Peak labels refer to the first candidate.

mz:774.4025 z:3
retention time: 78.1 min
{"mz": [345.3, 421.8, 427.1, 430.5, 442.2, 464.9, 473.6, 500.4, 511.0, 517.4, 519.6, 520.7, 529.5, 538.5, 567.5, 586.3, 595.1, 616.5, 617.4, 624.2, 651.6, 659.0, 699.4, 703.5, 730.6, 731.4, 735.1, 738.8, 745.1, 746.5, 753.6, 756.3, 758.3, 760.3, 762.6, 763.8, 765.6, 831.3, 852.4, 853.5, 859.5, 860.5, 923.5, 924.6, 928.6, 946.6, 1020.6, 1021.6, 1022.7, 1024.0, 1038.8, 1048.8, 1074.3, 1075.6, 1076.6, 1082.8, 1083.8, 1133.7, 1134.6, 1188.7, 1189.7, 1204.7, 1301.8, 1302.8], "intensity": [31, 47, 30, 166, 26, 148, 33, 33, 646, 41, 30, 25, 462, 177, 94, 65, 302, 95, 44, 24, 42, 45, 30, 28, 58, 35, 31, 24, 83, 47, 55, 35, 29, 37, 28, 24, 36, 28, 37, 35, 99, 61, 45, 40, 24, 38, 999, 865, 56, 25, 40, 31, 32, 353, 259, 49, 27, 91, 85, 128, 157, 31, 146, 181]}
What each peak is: y3 (345.3), y8 (852.4), y9 (923.5), y10 (1020.6), y10++ (511.0), y11 (1133.7), y11++ (567.5), b3 (517.4), b4 (616.5), b5 (730.6), b6 (859.5), b6++ (430.5), b7 (946.6), b8 (1075.6), b8++ (538.5), b9 (1188.7), b9++ (595.1), b10 (1301.8), b10++ (651.6), b18++ (1038.8), b19++ (1074.3), b7-H2O (928.6), b4 13C (617.4), b6 13C (860.5), b8 13C (1076.6)
Possible sequences: {"[+229.1629]-SSLVNESEIIPASN[-17.0265]GHEVAR": 0.70, "other": 0.30}

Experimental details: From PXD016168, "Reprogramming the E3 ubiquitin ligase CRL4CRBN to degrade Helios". Sample: Homo sapiens. Experimental condition: run type: fraction series; strain: Jurkat; material: cells; health: T-cell acute lymphoblastic leukemia cell line; time: 4 hours; tmt channels: vehicle (DMSO) x3, ALV1 1 µM, ALV2 1 µM; fraction: 17. For digestion, trypsin was used. Instrument used: Orbitrap Fusion Lumos. Fragmentation used: CID. Expect fragment mass errors of up to 0.5 m/z.